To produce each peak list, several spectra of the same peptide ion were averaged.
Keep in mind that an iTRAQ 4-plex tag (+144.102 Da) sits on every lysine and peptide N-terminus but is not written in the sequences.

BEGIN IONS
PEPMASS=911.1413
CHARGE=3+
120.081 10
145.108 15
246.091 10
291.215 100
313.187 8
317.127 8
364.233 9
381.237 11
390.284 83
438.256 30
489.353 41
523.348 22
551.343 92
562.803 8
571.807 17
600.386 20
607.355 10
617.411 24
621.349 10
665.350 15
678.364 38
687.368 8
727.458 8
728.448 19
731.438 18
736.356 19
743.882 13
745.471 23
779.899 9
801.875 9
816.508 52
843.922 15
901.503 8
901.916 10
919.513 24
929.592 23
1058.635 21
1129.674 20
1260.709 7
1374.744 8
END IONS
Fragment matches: 145.11 (cleaved tag), 246.09 (internal-NM), 291.22 (y1), 313.19 (internal-LAQ), 317.13 (internal-NMA), 381.24 (b2), 390.28 (y2), 438.26 (b3), 489.35 (y3), 523.35 (a4), 551.34 (b4), 600.39 (y4-NH3), 617.41 (y4), 687.37 (b13-H3PO4 2+), 728.45 (y5-NH3), 731.44 (b6-H2O), 736.36 (b13 2+), 745.47 (y5), 801.88 (b14 2+), 816.51 (y6), 901.92 (b16 2+), 919.51 (b8-H3PO4), 929.59 (y7), 1058.64 (y8), 1129.67 (y9), 1260.71 (y10), 1374.74 (y11)
Match: VHGLPTTS[+79.9663]PSGVNMAELAQQVVK (confidence 70%); or VHGLPTT[+79.9663]SPSGVNMAELAQQVVK (confidence 10%); or VHGLPT[+79.9663]TSPSGVNMAELAQQVVK (confidence 10%); or VHGLPTTSPS[+79.9663]GVNMAELAQQVVK (confidence 10%)
The peaks do not settle the modification site.
Protein match: Transcription factor EB (Tfeb, Q9R210)
Position in protein: 324-346
Protein's organism: Mus musculus

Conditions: Species: Mus musculus. The experiment used HCD for fragmentation.